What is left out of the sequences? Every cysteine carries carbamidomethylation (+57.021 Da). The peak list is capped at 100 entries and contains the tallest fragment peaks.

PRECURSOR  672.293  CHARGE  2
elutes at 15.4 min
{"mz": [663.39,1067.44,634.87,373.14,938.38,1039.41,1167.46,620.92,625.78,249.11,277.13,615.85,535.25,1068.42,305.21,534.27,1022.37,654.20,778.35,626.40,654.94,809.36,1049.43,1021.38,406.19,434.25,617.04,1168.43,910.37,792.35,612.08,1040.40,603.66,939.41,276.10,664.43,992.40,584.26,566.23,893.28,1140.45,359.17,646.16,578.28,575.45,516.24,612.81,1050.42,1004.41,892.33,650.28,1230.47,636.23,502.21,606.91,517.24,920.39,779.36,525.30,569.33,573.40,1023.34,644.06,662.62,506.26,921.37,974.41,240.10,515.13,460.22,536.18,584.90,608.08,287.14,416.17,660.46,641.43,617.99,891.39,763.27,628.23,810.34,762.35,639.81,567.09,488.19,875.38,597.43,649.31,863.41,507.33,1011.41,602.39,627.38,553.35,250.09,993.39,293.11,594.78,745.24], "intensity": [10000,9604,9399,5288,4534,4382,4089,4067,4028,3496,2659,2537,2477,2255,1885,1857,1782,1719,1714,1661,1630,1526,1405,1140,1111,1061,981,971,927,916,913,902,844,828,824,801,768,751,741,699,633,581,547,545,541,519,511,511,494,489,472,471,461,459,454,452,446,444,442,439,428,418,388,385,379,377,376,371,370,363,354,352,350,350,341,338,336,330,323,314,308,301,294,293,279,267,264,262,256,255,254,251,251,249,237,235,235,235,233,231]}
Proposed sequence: LYECNETEKTG, near certain, 99%
Modified residues: only the fixed ones
Calculated mass: 1342.5711 Da
Share of listed intensity explained: 65%
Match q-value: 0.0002
Peptide ends: one end was not made by the enzyme
Residues whose order the peaks leave open: N5-E6
Assignments:
a2: 249.11
b2: 277.13
y3-H2O: 287.14
y3: 305.21
b3: 406.19
y4-H2O: 416.17
y4: 434.25
y9 2+: 534.27
y5: 535.25
y5 13C: 536.18
b4: 566.23
b4 13C: 567.09
y10 2+: 615.85
b10 2+: 634.87
parent-H2O 2+: 663.39
y7: 778.35
y7 13C: 779.36
b6-NH3: 792.35
b6: 809.36
b6 13C: 810.34
b7-H2O: 892.33
b7-NH3: 893.28
b7: 910.37
y8-H2O: 920.39
y8: 938.38
y8 13C: 939.41
a8: 1011.41
b8-H2O: 1021.38
b8-NH3: 1022.37
b8-NH3 13C: 1023.34
b8: 1039.41
b8 13C: 1040.40
y9-H2O: 1049.43
y9: 1067.44
y9 13C: 1068.42
b9: 1167.46
b9 13C: 1168.43
y10: 1230.47

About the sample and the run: The sample: run type: standard; material: synthetic tryptic peptide pool. Setup: Orbitrap Fusion ETD, CID. Fragment tolerance: 0.5 m/z. Material: synthetic peptides.